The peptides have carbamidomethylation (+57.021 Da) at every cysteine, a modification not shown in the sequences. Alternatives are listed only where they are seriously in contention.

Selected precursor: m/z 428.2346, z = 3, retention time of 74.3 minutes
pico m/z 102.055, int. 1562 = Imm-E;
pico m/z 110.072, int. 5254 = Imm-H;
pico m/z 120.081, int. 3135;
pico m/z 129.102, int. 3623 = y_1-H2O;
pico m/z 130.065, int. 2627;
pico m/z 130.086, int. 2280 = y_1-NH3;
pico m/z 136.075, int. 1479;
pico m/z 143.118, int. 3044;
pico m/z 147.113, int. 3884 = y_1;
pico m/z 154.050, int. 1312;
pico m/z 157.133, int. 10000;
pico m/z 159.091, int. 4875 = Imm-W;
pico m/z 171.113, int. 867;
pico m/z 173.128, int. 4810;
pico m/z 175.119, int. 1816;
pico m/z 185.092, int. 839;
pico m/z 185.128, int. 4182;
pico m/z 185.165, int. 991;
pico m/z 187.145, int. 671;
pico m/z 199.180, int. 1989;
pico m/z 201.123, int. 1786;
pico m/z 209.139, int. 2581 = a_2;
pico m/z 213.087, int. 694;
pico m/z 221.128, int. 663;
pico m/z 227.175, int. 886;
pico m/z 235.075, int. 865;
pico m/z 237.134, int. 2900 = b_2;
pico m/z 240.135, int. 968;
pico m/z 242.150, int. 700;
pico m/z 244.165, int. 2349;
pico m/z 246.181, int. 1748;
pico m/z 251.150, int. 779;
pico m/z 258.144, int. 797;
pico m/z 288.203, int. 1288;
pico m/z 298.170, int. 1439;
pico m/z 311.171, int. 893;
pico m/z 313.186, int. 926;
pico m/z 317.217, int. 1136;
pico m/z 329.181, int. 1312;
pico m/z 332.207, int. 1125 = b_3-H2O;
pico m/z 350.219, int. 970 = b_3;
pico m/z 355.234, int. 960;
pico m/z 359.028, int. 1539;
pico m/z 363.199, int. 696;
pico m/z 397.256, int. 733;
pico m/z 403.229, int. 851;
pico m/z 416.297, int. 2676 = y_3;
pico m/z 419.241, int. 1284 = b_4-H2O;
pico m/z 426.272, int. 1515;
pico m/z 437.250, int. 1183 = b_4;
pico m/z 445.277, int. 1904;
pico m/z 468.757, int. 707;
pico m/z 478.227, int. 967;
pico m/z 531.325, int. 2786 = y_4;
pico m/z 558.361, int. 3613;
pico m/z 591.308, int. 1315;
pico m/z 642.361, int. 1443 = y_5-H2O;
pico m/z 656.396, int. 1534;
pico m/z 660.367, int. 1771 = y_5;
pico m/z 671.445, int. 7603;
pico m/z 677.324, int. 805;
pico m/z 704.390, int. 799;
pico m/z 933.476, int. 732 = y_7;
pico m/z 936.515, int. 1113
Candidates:
#1 HVISWEDLRK - 99%
Elemental formula: C58H91N17O16 | Precursor mass error: -0.8 ppm | Matched intensity: 33% | From protein: TGF-beta receptor type-2 (Tgfbr2, Q62312) | Protein positions: 340-349 | Order not fixed by the main ion series: H1-V2, L8-R9

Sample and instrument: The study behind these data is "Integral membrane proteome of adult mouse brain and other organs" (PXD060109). The sample under study is from Mus musculus. Sample details: genotype: wild type; material: lung; extract: integral membrane fraction (carbonate-extracted); time: adult. Proteolytic enzyme: trypsin.